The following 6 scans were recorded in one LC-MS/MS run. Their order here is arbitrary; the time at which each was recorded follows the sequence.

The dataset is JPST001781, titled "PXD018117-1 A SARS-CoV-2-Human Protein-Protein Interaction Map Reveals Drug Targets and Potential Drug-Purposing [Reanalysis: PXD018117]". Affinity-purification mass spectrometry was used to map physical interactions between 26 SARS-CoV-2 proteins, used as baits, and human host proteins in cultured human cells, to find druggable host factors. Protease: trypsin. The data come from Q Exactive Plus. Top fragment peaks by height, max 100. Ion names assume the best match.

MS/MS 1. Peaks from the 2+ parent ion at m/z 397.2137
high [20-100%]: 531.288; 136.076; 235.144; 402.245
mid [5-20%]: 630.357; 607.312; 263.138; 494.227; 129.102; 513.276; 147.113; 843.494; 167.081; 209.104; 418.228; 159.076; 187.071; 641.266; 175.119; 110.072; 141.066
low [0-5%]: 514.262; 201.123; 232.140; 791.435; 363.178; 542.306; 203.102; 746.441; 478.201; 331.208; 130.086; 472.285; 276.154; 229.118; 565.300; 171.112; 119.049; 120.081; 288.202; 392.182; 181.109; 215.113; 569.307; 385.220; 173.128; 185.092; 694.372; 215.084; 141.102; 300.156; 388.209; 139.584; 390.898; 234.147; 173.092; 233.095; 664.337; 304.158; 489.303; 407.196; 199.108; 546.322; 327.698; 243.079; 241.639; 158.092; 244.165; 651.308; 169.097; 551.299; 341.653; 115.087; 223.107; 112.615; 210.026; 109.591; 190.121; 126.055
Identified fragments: 175.119 -> y1 +R; 232.140 -> y2 +G; 331.208 -> y3 +V; 402.245 -> y4 +A; 531.288 -> y5 +E; 630.357 -> y6 +V; 263.138 -> b2 +YV; 392.182 -> b3 +E; 158.092 -> y1-NH3; 215.113 -> y2-NH3; 385.220 -> y4-NH3; 513.276 -> y5-H2O; 514.262 -> y5-NH3; 235.144 -> a2; 388.209 -> precursor-H2O(2+); 171.112 -> internal-AV; 201.123 -> internal-VE-CO; 229.118 -> internal-VE; 300.156 -> internal-VEA; 136.076 -> imm Y
Top hit: YVEAVGR
Confidence: high
Retention time: 15.0 min

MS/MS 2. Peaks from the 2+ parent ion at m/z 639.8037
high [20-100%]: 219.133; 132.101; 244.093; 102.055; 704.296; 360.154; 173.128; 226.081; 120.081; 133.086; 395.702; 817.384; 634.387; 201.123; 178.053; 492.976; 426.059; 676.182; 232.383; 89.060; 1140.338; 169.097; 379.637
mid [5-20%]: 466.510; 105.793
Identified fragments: 132.101 -> y1 +L; 219.133 -> y2 +S; 169.097 -> b2 +AP; 704.296 -> b6; 817.384 -> b7 +L; 201.123 -> y2-H2O; 226.081 -> internal-NE-H2O; 244.093 -> internal-NE; 360.154 -> internal-PFD; 102.055 -> imm E; 120.081 -> imm F
Top hit: APFDSWLNESL
Confidence: high
Retention time: 55.8 min

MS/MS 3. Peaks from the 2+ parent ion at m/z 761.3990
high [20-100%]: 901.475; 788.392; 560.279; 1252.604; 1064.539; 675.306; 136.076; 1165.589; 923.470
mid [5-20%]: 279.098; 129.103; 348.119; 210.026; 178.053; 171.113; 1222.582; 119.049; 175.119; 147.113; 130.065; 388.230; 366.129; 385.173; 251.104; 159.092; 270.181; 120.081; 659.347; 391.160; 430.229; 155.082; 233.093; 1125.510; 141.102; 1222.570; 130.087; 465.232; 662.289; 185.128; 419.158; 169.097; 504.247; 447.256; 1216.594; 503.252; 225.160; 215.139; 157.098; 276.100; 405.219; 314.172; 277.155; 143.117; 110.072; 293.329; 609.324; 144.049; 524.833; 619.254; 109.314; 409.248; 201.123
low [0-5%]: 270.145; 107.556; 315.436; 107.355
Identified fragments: 175.119 -> y1 +R; 388.230 -> y3 +NV; 560.279 -> y5 +GD; 675.306 -> y6 +D; 788.392 -> y7 +L; 901.475 -> y8 +L; 1064.539 -> y9 +Y; 1165.589 -> y10 +T; 171.113 -> b2 +LG; 270.181 -> b3 +V; 143.117 -> a2; 129.103 -> internal-GV-CO; 157.098 -> internal-GV; 277.155 -> internal-YL; 465.232 -> internal-STYL; 136.076 -> imm Y
Top hit: LGVSTYLLDGDNVR
Confidence: high
Retention time: 40.1 min

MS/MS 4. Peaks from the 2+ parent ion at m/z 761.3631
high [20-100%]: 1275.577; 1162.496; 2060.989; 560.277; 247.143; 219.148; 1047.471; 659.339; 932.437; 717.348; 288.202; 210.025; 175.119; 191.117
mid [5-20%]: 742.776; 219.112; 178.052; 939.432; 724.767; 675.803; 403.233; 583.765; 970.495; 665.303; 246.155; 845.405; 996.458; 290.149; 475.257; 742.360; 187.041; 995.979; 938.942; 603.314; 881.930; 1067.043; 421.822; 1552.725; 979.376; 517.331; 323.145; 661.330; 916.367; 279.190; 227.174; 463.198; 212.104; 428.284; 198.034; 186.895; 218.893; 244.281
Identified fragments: 175.119 -> y1 +R; 288.202 -> y2 +I; 403.233 -> y3 +D; 603.314 -> y5 +EA; 717.348 -> y6 +N; 845.405 -> y7 +Q; 932.437 -> y8 +S; 1047.471 -> y9 +D; 1162.496 -> y10 +D; 1275.577 -> y11 +L; 247.143 -> b2 +VF; 475.257 -> b4 +LD; 219.148 -> a2
Top hit: VFLDDSQNEADIR
Confidence: high
Retention time: 29.9 min

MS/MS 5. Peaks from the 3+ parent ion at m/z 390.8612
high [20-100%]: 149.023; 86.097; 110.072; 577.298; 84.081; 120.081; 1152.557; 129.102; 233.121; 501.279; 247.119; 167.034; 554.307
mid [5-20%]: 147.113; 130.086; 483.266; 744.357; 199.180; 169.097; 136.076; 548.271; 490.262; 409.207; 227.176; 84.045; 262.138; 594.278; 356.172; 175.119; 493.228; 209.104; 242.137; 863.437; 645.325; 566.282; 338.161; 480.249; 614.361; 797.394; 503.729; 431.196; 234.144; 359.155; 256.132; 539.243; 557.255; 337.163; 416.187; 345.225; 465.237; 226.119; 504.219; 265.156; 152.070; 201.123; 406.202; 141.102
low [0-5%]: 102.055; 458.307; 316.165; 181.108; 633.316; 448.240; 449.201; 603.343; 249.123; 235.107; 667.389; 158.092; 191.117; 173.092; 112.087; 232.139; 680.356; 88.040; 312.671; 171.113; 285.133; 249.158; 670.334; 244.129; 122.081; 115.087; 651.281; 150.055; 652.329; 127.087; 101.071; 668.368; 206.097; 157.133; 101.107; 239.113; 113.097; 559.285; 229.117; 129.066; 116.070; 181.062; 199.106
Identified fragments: 147.113 -> y1 +K; 262.138 -> y2 +D; 409.207 -> y3 +F; 480.249 -> y4 +A; 577.298 -> y5 +P; 209.104 -> b2 +HA; 356.172 -> b3 +F; 493.228 -> b4 +H; 247.119 -> b4(2+); 594.278 -> b5 +T; 129.102 -> y1-H2O; 130.086 -> y1-NH3; 244.129 -> y2-H2O; 559.285 -> y5-H2O; 797.394 -> y7-H2O; 338.161 -> b3-H2O; 337.163 -> b6-H2O(2+); 744.357 -> b7-H2O; 503.729 -> b9-H2O(2+); 181.108 -> a2; 465.237 -> a4; 566.282 -> a5; 316.165 -> internal-PAF; 431.196 -> internal-PAFD; 84.081 -> imm K-NH3; 88.040 -> imm D; 101.107 -> imm K; 110.072 -> imm H; 120.081 -> imm F
Top hit: HAFHTPAFDK
Confidence: high
Retention time: 18.0 min

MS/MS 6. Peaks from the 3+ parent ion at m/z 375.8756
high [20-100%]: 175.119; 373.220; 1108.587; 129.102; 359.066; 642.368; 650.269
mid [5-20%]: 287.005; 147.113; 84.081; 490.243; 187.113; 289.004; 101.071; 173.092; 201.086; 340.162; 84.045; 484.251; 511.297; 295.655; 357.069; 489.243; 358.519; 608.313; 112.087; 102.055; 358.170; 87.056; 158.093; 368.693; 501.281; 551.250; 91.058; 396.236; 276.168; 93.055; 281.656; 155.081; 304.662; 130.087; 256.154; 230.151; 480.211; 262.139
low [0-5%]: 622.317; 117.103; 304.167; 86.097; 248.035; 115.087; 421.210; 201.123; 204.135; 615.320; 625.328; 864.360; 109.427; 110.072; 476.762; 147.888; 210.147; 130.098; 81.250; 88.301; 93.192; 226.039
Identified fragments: 175.119 -> y1 +R; 276.168 -> y2 +T; 373.220 -> y3 +P; 187.113 -> y3(2+); 501.281 -> y4 +Q; 615.320 -> y5 +N; 421.210 -> y7(2+) +PE; 511.297 -> b4; 256.154 -> b4(2+); 158.093 -> y1-NH3; 484.251 -> y4-NH3; 608.313 -> b5-NH3; 304.167 -> b5-H2O(2+); 304.662 -> b5-NH3(2+); 368.693 -> b6-NH3(2+); 340.162 -> internal-NQP; 84.045 -> imm E-H2O; 84.081 -> imm K-NH3; 87.056 -> imm N; 101.071 -> imm Q; 102.055 -> imm E; 112.087 -> imm R-NH3
Top hit: RKPENQPTR
Confidence: high
Retention time: 8.2 min